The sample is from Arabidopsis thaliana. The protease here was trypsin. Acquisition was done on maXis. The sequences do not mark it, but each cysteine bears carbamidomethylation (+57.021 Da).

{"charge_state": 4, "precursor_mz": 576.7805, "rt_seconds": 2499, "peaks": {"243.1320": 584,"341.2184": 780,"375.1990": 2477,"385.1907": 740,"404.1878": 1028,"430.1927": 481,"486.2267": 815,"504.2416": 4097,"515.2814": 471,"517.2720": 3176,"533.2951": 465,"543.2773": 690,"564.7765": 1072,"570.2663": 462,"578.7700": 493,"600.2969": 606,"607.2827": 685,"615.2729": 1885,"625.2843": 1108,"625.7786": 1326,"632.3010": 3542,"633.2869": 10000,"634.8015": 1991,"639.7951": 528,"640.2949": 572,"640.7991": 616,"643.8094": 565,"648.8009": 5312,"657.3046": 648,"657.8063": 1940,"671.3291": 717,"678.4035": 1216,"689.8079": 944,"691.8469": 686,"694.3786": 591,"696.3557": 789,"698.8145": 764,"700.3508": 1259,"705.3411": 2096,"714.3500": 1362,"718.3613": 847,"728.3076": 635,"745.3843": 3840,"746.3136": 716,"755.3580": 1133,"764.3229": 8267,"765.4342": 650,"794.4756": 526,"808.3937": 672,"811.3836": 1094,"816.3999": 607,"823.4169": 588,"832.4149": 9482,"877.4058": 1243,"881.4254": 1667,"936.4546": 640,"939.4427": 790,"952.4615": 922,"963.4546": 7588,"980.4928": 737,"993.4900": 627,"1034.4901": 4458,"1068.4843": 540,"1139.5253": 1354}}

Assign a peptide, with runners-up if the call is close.
DADKLQHQGYGTLLMEEAER, high, 99%

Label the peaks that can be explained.
| m/z | ion |
|---|---|
| 633.2869 | y5 |
| 764.3229 | y6 |
| 648.8009 | b12-H2O 2+ |
| 504.2416 | y4 |
| 375.1990 | y3 |
| 705.3411 | b13-H2O 2+ |
| 657.8063 | b12 2+ |
| 615.2729 | y5-H2O |
| 714.3500 | b13 2+ |
| 877.4058 | y7 |
| 486.2267 | y4-H2O |
| 671.3291 | b6 |
| 746.3136 | y6-H2O |
| 543.2773 | b5 |
| 607.2827 | b11 2+ |
| 808.3937 | b7 |
| 936.4546 | b8 |
| 578.7700 | b10 2+ |
| 430.1927 | b4 |
| 515.2814 | a5 |

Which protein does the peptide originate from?
Elongator complex protein 3 (HAG3, Q93ZR1), residues 506 to 525; it is shared, with other genes numbering 1.

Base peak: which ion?
Peak m/z 633.2869 -> y5: the last 5 residues (EEAER), charge 1+.